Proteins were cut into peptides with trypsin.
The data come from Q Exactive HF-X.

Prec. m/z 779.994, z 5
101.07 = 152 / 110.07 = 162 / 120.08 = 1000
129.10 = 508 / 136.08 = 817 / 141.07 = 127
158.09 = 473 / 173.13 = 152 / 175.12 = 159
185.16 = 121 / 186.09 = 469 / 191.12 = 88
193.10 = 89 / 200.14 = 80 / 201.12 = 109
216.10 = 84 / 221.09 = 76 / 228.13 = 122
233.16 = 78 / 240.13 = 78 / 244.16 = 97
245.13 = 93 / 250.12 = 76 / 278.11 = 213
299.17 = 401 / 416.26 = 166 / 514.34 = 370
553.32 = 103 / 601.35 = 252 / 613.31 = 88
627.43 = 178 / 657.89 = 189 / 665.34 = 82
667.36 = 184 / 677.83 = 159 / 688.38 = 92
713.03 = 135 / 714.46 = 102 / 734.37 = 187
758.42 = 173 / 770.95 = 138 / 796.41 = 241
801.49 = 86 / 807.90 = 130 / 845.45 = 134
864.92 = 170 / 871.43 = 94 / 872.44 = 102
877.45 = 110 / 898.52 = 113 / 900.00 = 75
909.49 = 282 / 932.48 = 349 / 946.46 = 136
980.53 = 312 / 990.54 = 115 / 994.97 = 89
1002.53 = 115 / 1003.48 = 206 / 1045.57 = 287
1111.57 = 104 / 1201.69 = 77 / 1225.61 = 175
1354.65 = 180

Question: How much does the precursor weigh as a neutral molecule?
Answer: Taking the proton mass 1.00728 off the m/z and then multiplying by 5 gives 3894.934 Da.

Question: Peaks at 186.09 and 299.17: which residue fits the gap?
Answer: The difference is 113.08, which corresponds to leucine or isoleucine (L/I), residue mass 113.08.

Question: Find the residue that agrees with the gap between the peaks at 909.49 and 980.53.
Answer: The gap is 71.04, which matches alanine (A), residue mass 71.04.

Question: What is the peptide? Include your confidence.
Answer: {"NAIGGKFPLYNLGFGNNLNYNFLENMALENHGLAR": "99%"}

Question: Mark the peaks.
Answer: 175.12 = y1, 416.26 = y4, 553.32 = y5, 667.36 = y6, 796.41 = y7, 909.49 = y8, 980.53 = y9, 1111.57 = y10, 1225.61 = y11, 613.31 = y11(2+), 1354.65 = y12, 677.83 = y12(2+), 734.37 = y13(2+), 807.90 = y14(2+), 864.92 = y15(2+), 946.46 = y16(2+), 1003.48 = y17(2+), 186.09 = b2, 299.17 = b3, 688.38 = b7, 898.52 = b9, 994.97 = y17-NH3(2+), 158.09 = a2, 200.14 = internal NL-CO, 228.13 = internal NL, 250.12 = internal YN-CO, 278.11 = internal YN, 110.07 = imm H, 120.08 = imm F, 136.08 = imm Y

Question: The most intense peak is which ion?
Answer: m/z 120.08 is assigned as imm F, that is, the immonium ion of phenylalanine.

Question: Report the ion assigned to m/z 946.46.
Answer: m/z 946.46 is due to y16(2+), that is, the last 16 residues (YNFLENMALENHGLAR), charge 2+.